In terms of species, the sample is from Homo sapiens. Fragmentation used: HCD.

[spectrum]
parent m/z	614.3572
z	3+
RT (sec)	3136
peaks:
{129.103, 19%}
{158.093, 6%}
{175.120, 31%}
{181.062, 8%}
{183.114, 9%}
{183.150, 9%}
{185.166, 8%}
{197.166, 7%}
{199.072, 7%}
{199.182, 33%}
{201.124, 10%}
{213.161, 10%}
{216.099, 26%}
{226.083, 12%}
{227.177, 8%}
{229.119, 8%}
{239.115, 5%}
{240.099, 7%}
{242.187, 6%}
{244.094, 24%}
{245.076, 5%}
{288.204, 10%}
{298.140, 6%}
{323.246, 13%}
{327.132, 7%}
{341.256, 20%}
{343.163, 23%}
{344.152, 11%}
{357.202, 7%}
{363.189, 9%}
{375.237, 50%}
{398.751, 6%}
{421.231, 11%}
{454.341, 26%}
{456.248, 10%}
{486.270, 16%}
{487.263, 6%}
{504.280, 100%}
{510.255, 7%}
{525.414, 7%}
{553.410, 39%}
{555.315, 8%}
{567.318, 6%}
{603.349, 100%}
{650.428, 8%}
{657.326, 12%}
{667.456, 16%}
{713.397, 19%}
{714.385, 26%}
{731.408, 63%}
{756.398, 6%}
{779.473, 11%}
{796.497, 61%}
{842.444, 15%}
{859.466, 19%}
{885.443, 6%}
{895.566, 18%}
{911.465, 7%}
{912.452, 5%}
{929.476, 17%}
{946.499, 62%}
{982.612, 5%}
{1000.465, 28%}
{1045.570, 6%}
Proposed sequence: KLVLVNEVSQQVESLR
P(correct): 0.99
PTMs: none | Molecular formula: C80H141N23O26 | Bonds covered: 14 of 15 | Stretches of unproven order: K1-L2
Explained peaks: {"175.120": "y(1)", "288.204": "y(2)", "375.237": "y(3)", "504.280": "y(4)", "603.349": "y(5)", "731.408": "y(6)", "859.466": "y(7)", "946.499": "y(8)", "1045.570": "y(9)", "242.187": "b(2)", "341.256": "b(3)", "454.341": "b(4)", "553.410": "b(5)", "667.456": "b(6)", "796.497": "b(7)", "398.751": "b(7)(2+)", "895.566": "b(8)", "158.093": "y(1)-NH3", "486.270": "y(4)-H2O", "713.397": "y(6)-H2O", "714.385": "y(6)-NH3", "357.202": "y(6)-H2O(2+)", "842.444": "y(7)-NH3", "421.231": "y(7)-H2O(2+)", "929.476": "y(8)-NH3", "323.246": "b(3)-H2O", "650.428": "b(6)-NH3", "779.473": "b(7)-NH3", "525.414": "a(5)", "183.114": "internal SL-H2O", "185.166": "internal LV-CO", "201.124": "internal SL", "213.161": "internal LV", "216.099": "internal SQ", "226.083": "internal NE-H2O", "229.119": "internal EV", "244.094": "internal NE", "343.163": "internal VNE", "456.248": "internal LVNE"}